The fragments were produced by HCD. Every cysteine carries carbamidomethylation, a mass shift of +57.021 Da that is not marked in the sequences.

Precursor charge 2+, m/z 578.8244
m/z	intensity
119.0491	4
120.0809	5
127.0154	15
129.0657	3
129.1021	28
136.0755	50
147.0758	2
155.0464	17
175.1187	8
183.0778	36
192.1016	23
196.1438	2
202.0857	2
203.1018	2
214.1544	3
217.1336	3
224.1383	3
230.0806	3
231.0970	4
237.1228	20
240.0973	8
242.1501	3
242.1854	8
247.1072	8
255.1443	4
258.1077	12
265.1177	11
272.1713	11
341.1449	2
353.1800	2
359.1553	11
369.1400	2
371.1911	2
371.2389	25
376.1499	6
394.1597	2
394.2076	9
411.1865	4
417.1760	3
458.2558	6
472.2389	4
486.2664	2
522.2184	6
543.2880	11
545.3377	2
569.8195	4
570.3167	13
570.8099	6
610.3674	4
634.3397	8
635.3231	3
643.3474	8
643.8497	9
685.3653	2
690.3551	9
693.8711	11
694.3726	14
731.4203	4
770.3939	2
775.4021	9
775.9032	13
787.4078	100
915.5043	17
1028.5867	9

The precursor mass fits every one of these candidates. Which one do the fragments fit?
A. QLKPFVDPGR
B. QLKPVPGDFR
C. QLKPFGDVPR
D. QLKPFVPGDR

Option C. b and y ions matched in the spectrum: 9 for A, 8 for B, 12 for C and 9 for D.

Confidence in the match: 0.99
Ions assigned: {"175.1187": "y1", "272.1713": "y2", "371.2389": "y3", "486.2664": "y4", "543.2880": "y5", "690.3551": "y6", "787.4078": "y7", "394.2076": "y7++", "915.5043": "y8", "458.2558": "y8++", "1028.5867": "y9", "242.1501": "b2", "255.1443": "y2-NH3", "224.1383": "b2-H2O", "214.1544": "a2", "569.8195": "prec-H2O++", "570.3167": "prec-NH3++", "417.1760": "int(PFGD)", "120.0809": "imm. F"}